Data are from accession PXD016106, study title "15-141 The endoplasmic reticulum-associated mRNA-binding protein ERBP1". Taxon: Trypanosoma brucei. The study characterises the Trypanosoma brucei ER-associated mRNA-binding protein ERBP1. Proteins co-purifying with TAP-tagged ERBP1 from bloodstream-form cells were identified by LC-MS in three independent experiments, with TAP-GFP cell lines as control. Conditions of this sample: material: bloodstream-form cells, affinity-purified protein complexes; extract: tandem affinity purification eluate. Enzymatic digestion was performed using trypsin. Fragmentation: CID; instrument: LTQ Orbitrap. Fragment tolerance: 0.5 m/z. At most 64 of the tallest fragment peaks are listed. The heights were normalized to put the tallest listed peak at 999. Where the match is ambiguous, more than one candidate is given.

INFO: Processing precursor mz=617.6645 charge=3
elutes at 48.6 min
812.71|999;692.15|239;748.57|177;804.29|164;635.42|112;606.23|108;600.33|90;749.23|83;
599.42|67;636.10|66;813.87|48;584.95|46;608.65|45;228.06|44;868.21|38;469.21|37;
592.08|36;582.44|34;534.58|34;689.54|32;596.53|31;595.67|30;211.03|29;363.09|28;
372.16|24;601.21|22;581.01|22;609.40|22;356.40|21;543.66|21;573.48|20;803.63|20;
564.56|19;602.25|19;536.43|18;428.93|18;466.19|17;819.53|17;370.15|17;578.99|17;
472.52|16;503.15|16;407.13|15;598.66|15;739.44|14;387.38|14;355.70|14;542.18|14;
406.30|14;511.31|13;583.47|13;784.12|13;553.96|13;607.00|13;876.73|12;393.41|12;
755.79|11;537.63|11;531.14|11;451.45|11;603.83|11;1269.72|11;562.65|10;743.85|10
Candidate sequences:
1. VQQLISDFFGGKELNR 0.99
PTMs: none; Molecular formula: C83H131N23O25; Calculated monoisotopic mass: 1849.9686 Da; Share of listed intensity explained: 59%; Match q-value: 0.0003; Measured neutral mass: 1849.972 Da; Order not fixed by the main ion series: V1-Q2, F8-R16
Identified fragments: y_14^2 812.71; y_12^2 692.15; y_13^2 748.57; y_14-17^2 804.29; y_11^2 635.42; b_2 228.06; b_4 469.21; y_10^2 592.08; b_5 582.44; y_9^2 534.58; b_2-17 211.03; b_5 isotope 583.47